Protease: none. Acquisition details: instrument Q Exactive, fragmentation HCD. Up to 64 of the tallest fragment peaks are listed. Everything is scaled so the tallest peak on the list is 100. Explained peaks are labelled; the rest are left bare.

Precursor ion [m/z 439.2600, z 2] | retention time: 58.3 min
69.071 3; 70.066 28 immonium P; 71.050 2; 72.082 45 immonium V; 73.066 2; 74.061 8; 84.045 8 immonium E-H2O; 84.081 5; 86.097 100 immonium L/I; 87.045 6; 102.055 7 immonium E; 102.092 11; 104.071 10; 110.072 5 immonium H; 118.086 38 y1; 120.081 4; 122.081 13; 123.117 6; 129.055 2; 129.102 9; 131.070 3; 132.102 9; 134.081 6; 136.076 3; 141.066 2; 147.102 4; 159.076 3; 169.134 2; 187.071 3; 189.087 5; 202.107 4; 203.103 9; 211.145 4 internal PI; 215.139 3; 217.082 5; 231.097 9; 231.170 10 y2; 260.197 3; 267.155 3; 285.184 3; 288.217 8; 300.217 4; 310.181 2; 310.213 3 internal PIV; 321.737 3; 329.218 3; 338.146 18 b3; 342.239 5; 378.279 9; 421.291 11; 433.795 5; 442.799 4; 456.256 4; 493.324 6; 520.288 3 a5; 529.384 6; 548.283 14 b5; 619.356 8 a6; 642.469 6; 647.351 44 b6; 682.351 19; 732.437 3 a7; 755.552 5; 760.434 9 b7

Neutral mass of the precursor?
(m/z − 1.00728) × 2 = 876.505 Da.

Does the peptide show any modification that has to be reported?
No reportable modification.

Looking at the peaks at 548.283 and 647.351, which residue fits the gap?
The gap comes to 99.068. The residue that fits is valine (V), residue mass 99.068.

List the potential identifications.
1. AEHPIVIV (confidence 0.90)

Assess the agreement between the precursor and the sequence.
Theoretical m/z 439.2607; mass error -1.7 ppm.

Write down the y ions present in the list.
y1 and y2.

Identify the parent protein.
Probable ATP-dependent RNA helicase DHX37 (DHX37, Q8IY37), residues 266 to 273.

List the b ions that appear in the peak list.
b3, b5, b6 and b7.